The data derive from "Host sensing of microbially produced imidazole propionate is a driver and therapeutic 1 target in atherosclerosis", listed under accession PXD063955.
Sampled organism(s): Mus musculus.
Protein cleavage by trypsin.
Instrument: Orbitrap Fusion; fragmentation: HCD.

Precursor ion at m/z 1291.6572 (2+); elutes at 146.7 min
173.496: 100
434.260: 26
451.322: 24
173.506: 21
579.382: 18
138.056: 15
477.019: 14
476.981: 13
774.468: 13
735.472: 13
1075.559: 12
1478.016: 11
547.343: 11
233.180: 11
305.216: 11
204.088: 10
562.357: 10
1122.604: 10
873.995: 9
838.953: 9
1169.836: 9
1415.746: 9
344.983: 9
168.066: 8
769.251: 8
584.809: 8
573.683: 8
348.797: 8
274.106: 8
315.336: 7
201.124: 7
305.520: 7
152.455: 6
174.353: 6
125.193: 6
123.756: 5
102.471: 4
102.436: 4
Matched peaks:
ion	m/z
y1 +K[TMTpro]	451.322
y2 +Q	579.382
y4 +GV	735.472
y7 +EEE	1122.604
b1 +[TMTpro]-E	434.260
b2 +L	547.343
b5 +GGL	774.468
b8 +GED	1075.559
y2-17	562.357
tag ion	305.216
Sequence: [TMTpro]-ELGGLGEDANAEEEEGVQK[TMTpro] (highly likely, 90%)
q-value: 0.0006
Source protein: Protein canopy homolog 3 (Cnpy3, Q9DAU1)
Location: 246-264
Observed mass: 2581.300 Da
Order taken from the database: G3-L5, G6-D8, A9-E12, G16-V17